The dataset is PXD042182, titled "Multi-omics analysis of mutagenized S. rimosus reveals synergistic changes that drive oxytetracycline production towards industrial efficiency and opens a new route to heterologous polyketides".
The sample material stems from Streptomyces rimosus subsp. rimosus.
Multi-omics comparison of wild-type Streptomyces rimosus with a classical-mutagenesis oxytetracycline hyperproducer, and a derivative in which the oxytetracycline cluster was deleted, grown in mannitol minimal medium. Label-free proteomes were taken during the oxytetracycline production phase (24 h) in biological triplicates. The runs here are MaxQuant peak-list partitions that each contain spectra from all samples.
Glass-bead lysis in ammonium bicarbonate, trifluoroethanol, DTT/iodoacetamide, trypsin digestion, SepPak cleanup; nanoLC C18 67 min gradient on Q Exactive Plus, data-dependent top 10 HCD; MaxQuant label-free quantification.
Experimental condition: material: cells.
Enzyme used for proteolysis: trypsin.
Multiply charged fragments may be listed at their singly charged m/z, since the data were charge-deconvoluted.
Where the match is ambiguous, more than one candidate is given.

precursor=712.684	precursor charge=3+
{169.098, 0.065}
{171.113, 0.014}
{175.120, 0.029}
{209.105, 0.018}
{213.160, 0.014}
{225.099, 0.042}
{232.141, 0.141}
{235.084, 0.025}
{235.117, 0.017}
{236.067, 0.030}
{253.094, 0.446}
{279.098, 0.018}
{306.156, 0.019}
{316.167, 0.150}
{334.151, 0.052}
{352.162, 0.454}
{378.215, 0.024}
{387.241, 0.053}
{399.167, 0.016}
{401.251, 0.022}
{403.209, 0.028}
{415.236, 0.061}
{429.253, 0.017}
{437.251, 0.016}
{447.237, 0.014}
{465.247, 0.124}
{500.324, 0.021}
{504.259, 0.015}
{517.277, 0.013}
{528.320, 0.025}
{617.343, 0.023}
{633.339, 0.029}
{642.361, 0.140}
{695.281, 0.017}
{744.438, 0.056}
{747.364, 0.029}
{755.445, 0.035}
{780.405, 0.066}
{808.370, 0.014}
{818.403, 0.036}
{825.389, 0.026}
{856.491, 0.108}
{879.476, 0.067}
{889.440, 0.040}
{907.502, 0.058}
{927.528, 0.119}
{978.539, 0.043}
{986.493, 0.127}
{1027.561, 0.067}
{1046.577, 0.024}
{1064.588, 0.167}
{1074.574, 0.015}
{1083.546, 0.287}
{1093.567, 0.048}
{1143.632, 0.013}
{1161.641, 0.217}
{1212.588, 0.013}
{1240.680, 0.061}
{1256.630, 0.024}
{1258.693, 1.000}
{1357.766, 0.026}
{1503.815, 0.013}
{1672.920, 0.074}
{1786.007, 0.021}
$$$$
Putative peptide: QANPDWLVEPPAATEVNER - probable, 90%
PTMs: none
Molecular formula: C93H142N26O32
Calculated monoisotopic mass: 2135.0283 Da
Intensity explained: 12%
Bonds covered: 9 of 18
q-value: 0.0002
Source protein: Transcriptional regulator (SRIMR7_19790, A0ABY3Z3Q5)
Protein positions: 185-203
Observed mass: 2135.030 Da
Residues the ladder does not order: Q1-L7, T14-E15, V16-E18
Marked peaks: 175.120 y1, 517.277 y4, 747.364 y6, 818.403 y7, 889.440 y8, 986.493 y9, 1083.546 y10, 1212.588 y11, 825.389 b7, 695.281 b6-NH3, 808.370 b7-NH3